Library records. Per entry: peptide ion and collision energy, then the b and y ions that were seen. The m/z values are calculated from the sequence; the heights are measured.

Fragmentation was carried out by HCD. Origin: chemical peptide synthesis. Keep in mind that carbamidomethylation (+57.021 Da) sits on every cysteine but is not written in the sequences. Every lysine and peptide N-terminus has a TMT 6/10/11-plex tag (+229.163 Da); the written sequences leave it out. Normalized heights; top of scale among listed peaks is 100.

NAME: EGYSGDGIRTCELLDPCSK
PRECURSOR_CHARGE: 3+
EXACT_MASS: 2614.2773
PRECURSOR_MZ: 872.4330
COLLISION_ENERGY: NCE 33
M/Z,norm. int. %,Ion
359.213,7,b1
360.699,4,y4^2+
376.276,4,y1
416.234,2,b2
418.213,1,y5^2+
463.308,5,y2
579.298,4,b3
582.796,4,b9^2+
623.338,3,y3
666.330,2,b4
713.335,1,b11^2+
720.391,100,y4
777.856,6,b12^2+
834.398,4,b13^2+
835.418,6,y5
838.378,31,b6
889.461,37,y13^2+
890.940,5,b14^2+
895.399,1,b7
948.454,99,b15^2+
1008.484,2,b8
1019.001,2,y16^2+
1061.586,2,y7
1129.043,2,y18^2+

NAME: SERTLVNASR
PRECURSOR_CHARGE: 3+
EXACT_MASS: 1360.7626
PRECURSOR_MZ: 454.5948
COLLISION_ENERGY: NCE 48
M/Z,norm. int. %,Ion
175.119,100,y1
262.151,18,y2
301.677,24,b3^2+
317.202,28,b1
330.195,6,y6^2+
333.188,17,y3
352.200,14,b4^2+
408.742,16,b5^2+
446.245,38,b2
447.231,62,y4
458.277,11,b6^2+
458.770,9,y8^2+
515.298,27,b7^2+
523.291,3,y9^2+
546.299,42,y5
659.383,27,y6
760.431,17,y7
816.478,3,b5

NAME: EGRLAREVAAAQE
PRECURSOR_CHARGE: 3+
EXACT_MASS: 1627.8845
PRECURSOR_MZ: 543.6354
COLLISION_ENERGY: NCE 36
M/Z,norm. int. %,Ion
148.060,32,y1
276.119,11,y2
286.671,14,b3^2+
343.213,4,b4^2+
347.156,4,y3
359.213,13,b1
416.234,3,b2
456.782,11,b6^2+
521.304,14,b7^2+
529.285,11,y10^2+
570.838,7,b8^2+
606.357,22,b9^2+
635.847,20,y12^2+
641.875,66,b10^2+
677.394,100,b11^2+
741.423,29,b12^2+
1057.564,4,y10

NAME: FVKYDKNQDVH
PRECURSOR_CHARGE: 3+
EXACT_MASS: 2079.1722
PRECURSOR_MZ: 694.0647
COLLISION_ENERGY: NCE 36
M/Z,norm. int. %,Ion
156.077,100,y1
255.145,20,y2
370.172,4,y3
377.239,14,b1
417.286,6,b3^2+
476.307,8,b2
485.269,1,y6^2+
498.818,2,b4^2+
556.331,31,b5^2+
612.274,2,y5
734.960,2,b6^2+
791.982,5,b7^2+
802.943,2,y9^2+
833.565,2,b3
852.478,2,y10^2+
856.011,4,b8^2+
913.524,58,b9^2+
969.531,8,y6
1084.558,1,y7
1111.655,10,b5
1247.622,2,y8

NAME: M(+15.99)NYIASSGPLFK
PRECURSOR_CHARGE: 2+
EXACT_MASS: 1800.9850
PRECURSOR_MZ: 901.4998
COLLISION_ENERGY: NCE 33
M/Z,norm. int. %,Ion
376.276,100,y1
377.206,24,b1
491.249,14,b2
523.344,55,y2
636.428,3,y3
654.312,27,b3
733.481,39,y4
767.396,24,b4
790.502,48,y5
838.433,15,b5
877.534,37,y6
925.465,7,b6
964.567,41,y7
1012.497,4,b7
1035.604,52,y8
1069.519,7,b8
1148.688,18,y9
1279.655,2,b10
1311.751,6,y10
1425.794,7,y11